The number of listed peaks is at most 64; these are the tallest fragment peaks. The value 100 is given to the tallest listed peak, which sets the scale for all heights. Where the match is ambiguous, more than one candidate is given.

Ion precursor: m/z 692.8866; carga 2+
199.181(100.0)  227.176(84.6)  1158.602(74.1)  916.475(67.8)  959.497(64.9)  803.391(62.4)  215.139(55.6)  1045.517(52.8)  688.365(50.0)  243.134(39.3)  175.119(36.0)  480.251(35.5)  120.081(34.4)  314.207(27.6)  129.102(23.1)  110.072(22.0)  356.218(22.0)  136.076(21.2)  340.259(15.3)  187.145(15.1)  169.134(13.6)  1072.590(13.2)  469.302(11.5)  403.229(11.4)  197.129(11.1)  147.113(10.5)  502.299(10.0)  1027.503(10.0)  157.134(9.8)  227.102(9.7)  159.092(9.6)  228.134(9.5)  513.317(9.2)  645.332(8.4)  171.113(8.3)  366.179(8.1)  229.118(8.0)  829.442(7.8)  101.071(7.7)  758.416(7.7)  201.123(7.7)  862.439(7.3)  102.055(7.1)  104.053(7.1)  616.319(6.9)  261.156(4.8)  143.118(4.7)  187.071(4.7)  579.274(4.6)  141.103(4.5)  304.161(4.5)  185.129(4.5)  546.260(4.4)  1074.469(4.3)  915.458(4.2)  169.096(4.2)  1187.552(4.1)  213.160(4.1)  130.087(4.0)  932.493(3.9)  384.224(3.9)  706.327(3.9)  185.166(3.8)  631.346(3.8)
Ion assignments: 175.119 y1, 304.161 y2, 403.229 y3, 502.299 y4, 631.346 y5, 688.365 y6, 803.391 y7, 916.475 y8, 1045.517 y9, 1158.602 y10, 227.176 b2, 340.259 b3, 469.302 b4, 1027.503 y9-H2O, 199.181 a2, 187.071 int(GE), 201.123 int(LD-CO), 215.139 int(LE-CO), 229.118 int(LD), 243.134 int(LE), 356.218 int(ILE), 102.055 Imm-E
Proposed peptide: LILELDGEVVER (prob. 99%)
PTMs: none
Theoretical neutral mass: 1383.7609 Da
Precursor mass error: -1.7 ppm
Bond coverage: 10 of 11
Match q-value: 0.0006

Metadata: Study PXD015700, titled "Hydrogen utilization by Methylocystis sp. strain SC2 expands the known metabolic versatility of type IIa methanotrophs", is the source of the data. The sample material stems from Methylocystis hydrogenophila. Sample details: strain: SC2; material: cells. Proteins were cut into peptides with trypsin. Spectra were acquired on Q Exactive.